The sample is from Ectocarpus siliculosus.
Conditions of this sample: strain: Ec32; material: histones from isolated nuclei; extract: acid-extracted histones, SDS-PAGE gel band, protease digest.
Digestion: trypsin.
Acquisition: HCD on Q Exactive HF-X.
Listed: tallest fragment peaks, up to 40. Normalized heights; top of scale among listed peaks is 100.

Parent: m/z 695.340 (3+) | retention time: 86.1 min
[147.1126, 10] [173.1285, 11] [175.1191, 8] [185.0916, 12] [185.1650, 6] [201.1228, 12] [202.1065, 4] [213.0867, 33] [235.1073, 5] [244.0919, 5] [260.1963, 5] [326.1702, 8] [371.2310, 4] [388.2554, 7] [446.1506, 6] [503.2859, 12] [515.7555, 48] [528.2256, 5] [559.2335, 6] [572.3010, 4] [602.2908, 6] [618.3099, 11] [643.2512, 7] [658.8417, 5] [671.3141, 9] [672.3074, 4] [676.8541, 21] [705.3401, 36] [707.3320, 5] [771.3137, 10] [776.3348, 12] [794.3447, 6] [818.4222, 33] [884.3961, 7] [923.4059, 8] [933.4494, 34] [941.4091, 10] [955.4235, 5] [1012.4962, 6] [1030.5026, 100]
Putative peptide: VTQGC[Propionamide]FSFLPDLSDDQIK (prob. 70%) / none of these (prob. 30%)
Measured neutral mass: 2082.998 Da
Identified fragments: y1 +K at 147.11; y2 +I at 260.20; y3 +Q at 388.26; y4 +D at 503.29; y5 +D at 618.31; y6 +S at 705.34; y7 +L at 818.42; y8 +D at 933.45; y9 +P at 1030.50; y9(2+) at 515.76; y10(2+) +L at 572.30; b2 +VT at 201.12; b7 at 794.34; b8 +F at 941.41; y3-NH3 at 371.23; y9-H2O at 1012.50; b7-H2O at 776.33; b8-H2O at 923.41; a2 at 173.13; internal-PD-CO at 185.09; internal-PD at 213.09; internal-FS at 235.11; internal-DQ at 244.09; internal-LPD at 326.17; internal-SDDQ at 446.15; internal-PDLSD at 528.23; internal-PDLSDD at 643.25